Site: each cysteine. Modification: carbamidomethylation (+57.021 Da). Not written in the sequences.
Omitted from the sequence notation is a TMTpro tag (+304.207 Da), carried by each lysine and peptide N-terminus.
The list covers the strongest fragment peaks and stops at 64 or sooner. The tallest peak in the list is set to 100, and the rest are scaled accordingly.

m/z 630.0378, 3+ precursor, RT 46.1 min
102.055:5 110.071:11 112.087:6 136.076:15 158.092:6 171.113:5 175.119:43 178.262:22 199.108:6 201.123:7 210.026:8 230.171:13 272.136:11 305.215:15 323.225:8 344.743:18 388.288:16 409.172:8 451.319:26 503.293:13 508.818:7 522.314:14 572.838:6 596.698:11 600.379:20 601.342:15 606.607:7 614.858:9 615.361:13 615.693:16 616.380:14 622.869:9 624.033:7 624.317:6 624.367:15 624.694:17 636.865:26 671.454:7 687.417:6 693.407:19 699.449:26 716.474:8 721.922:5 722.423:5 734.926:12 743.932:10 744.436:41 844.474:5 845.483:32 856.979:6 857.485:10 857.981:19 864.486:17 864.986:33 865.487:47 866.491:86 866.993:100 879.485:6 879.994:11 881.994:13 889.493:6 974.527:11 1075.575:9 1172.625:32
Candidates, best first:
1. RVGVPTETGALTLNR, very strong, 99%
PTMs: only the fixed ones | Formula: C75[13C]7H143N23[15N]2O25 | Calculated monoisotopic mass: 1887.0862 Da | Precursor mass error: +2.8 ppm | Explained intensity: 40% | Species: Mus musculus | Neutral mass: 1887.092 Da | Peptide ends: one end was not made by the enzyme | Residues whose order the peaks leave open: R1-V4, L13-N14
Assignments: 102.055 immonium E; 112.087 immonium R-NH3; 158.092 y1-NH3; 175.119 y1; 272.136 y2-NH3; 305.215 whole tag; 503.293 y4; 522.314 b7 2+; 572.838 b8 2+; 600.379 b3-NH3; 601.342 b9 2+; 616.380 y5; 624.033 precursor-H2O 3+; 624.367 precursor-NH3 3+; 636.865 b10 2+; 687.417 y6; 693.407 b11 2+; 699.449 b4-NH3; 716.474 b4; 734.926 b12-H2O 2+; 743.932 b12 2+; 744.436 y7; 845.483 y8; 974.527 y9; 1075.575 y10; 1172.625 y11

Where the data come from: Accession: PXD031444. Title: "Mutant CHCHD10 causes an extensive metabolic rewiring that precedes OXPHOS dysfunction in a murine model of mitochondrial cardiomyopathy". The material is from Mus musculus. Conditions of this sample: material: heart. The digesting enzyme was trypsin. Run on Orbitrap Fusion Lumos, fragmented with HCD.